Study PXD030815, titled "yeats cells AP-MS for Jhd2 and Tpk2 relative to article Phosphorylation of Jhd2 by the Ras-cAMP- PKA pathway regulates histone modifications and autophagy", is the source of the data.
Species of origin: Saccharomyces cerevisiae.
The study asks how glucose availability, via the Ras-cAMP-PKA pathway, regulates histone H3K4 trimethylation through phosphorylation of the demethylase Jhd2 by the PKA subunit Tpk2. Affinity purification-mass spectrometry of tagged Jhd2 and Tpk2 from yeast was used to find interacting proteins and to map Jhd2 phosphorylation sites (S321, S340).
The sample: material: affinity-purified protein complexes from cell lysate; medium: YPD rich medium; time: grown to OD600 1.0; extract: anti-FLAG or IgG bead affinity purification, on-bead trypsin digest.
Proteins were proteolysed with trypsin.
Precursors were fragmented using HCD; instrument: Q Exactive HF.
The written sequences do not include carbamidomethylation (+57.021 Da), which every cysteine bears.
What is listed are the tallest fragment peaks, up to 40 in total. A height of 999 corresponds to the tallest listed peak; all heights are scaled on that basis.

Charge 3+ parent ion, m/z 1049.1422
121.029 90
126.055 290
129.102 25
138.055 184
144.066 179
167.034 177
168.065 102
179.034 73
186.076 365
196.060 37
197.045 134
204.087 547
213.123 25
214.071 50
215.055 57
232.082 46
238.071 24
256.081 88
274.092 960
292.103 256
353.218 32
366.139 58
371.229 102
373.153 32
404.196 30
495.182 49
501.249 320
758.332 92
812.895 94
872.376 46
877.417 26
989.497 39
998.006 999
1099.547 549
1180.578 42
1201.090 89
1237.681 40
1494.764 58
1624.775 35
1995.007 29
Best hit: unassigned
Neutral mass: 3144.405 Da